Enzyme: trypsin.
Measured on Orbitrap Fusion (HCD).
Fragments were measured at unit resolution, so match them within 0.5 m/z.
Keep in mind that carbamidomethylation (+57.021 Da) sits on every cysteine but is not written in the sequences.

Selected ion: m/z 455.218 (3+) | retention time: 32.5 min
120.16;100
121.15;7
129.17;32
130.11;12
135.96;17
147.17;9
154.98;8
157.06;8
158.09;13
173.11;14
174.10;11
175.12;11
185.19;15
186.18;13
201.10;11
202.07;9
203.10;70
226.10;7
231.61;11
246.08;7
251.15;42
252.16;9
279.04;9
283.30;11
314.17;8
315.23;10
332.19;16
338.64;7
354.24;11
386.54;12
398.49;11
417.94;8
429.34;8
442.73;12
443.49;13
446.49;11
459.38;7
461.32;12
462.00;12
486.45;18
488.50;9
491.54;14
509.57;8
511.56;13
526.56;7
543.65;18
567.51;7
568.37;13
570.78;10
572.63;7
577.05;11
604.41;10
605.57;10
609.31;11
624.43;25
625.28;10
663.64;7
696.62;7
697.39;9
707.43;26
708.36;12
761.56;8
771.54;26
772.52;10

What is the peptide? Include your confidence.
FMNSIM(ox)YEGKK (confidence 0.99)

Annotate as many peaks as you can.
ion	m/z
y1	147.17
y3	332.19
y4	461.32
y5	624.43
y6	771.54
y6^2	386.54
y7^2	442.73
y8^2	486.45
y9^2	543.65
b2	279.04
y1-18	129.17
y3-17	315.23
y5-18^3	203.10
a2	251.15
imm. F	120.16
imm. Y	135.96
y5 M+1	625.28
y6 M+1	772.52

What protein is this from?
Small ribosomal subunit protein uS7 (rpsG, A9W4P7), residues 26 to 36.

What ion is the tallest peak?
The annotation at m/z 120.16 is imm. F, which stands for the immonium ion of phenylalanine.

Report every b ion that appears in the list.
b2.